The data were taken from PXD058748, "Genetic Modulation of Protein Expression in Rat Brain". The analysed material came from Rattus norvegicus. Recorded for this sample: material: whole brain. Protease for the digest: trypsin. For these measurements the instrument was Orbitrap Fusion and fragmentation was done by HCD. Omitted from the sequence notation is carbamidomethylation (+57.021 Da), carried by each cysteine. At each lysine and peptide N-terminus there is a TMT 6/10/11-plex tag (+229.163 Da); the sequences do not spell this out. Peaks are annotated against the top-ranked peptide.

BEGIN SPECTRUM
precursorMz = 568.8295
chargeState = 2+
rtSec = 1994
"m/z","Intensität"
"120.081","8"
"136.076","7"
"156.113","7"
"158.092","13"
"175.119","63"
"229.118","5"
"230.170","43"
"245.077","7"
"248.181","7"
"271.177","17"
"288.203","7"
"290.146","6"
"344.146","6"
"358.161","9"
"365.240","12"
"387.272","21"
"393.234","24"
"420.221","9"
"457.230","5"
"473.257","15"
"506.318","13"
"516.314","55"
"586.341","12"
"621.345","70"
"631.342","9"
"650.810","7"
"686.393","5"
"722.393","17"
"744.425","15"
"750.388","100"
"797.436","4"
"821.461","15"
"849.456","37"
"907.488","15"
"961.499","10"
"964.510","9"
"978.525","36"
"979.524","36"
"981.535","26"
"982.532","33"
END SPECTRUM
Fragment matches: y(1) +R at 175.119 | y(2) +I at 288.203 | y(3) +V at 387.272 | y(4) +E at 516.314 | y(5) +D at 631.342 | y(6) +I at 744.425 | b(1) +Y at 393.234 | b(2) +I at 506.318 | b(3) +D at 621.345 | b(4) +E at 750.388 | b(5) +V at 849.456 | y(1)-NH3 at 158.092 | y(2)-NH3 at 271.177 | a(1) at 365.240 | a(4) at 722.393 | a(5) at 821.461 | int. ID at 229.118 | int. DE at 245.077 | int. DEV at 344.146 | int. IDE at 358.161 | int. IDEV at 457.230 | immonium Y at 136.076 | tag ion at 230.170
Top candidate: YIDEVIR (prob. 99%)
Modified residues: only the fixed ones
Calculated mass: 1135.6440 Da
Mass error: +0.4 ppm
Share of listed intensity explained: 70%
Protein: Voltage-dependent calcium channel subunit alpha-2/delta-2 (Cacna2d2, Q8CFG6)
Taxon: Rattus norvegicus
Precursor neutral mass: 1135.644 Da